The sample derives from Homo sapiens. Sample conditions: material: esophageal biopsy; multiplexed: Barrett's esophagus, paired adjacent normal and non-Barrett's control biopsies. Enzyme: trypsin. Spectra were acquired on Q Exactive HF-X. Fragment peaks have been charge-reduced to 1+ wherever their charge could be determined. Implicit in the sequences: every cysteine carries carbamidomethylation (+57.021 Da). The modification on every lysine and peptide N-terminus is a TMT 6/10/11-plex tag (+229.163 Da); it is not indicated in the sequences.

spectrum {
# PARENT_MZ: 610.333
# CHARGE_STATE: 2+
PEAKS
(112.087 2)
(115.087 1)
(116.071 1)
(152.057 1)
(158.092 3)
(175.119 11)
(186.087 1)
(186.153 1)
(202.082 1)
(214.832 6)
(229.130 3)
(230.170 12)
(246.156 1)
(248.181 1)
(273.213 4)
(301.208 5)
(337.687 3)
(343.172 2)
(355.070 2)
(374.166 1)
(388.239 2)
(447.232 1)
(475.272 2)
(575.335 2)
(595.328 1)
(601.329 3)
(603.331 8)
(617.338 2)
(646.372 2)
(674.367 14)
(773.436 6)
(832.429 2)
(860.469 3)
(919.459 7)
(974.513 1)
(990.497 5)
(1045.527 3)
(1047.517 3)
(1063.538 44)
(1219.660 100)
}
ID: ASSQAVSNAR - very high
Mods: only the fixed ones
Chemical formula: C46[13C]4H87N16[15N]O18
Matched intensity: 73%
Cleavages seen: 9 of 9
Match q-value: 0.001
Protein's organism: Homo sapiens
Peptide ends: one end was not made by the enzyme
Residues whose order the peaks leave open: none
Fragment matches: prec = 1219.660, b5 = 674.367, intact tag = 230.170, y1 = 175.119, b4 = 603.331, y9 = 919.459, b6 = 773.436, b1 = 301.208, a1 = 273.213, prec-H2O(2+) = 601.329, y1-NH3 = 158.092, b7 = 860.469, y2-NH3 = 229.130, y3-NH3 = 343.172, y8 = 832.429, b2 = 388.239, a4 = 575.335, immonium R-NH3 = 112.087, a5 = 646.372, y6 = 617.338, b3 = 475.272, y4 = 447.232, b8 = 974.513, internal-SSQA = 374.166, y2 = 246.156